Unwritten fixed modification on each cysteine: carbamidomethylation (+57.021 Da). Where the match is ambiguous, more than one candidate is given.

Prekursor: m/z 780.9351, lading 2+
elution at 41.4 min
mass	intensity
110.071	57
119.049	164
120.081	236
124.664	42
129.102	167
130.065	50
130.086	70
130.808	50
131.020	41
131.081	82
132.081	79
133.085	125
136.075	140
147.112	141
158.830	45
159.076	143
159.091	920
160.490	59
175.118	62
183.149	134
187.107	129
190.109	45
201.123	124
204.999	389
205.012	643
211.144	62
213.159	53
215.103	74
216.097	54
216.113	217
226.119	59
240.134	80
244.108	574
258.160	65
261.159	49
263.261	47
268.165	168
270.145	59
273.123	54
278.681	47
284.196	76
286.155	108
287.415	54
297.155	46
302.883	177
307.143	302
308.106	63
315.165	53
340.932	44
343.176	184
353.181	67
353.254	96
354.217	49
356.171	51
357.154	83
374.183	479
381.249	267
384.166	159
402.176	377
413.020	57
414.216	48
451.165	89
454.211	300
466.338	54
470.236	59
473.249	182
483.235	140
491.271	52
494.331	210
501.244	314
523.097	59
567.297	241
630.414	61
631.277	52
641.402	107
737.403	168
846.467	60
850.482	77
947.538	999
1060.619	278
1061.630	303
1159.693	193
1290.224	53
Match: SAGWVIPIGLLFCK
Probability: 0.99
Molecular formula: C75H117N17O17S
Theoretical neutral mass: 1559.8534 Da
Precursor mass error: +1.4 ppm
Bonds covered: 11 of 13
Stretches of unproven order: S1-A2, G9-L10
Peaks accounted for: y1 147.112, y2 307.143, y3 454.211, y4 567.297, y6 737.403, y7 850.482, y8 947.538, y9 1060.619, y10 1159.693, b2 159.076, b3 216.097, b4 402.176, b5 501.244, y1-H2O 129.102, y1-NH3 130.086, b4-H2O 384.166, b5-H2O 483.235, a2 131.081, a4 374.183, a5 473.249, IP-CO internal 183.149, IP internal 211.144, VI internal 213.159, GW-CO internal 216.113, GW internal 244.108, WV-CO internal 258.160, LF internal 261.159, PIG internal 268.165, IGL internal 284.196, WV internal 286.155, FC internal 308.106, GWV internal 343.176, IPIG internal 381.249, AGWV internal 414.216, PIGLL internal 494.331, PIGLLF internal 641.402, Imm-F 120.081, Imm-W 159.091, y9 13C 1061.630

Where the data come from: The origin of the sample is Mus musculus. Experimental condition: genotype: wild type; treatment: IgG control pull-down. Proteins were proteolysed with trypsin. Tandem mass spectra were obtained on Q Exactive by means of HCD fragmentation.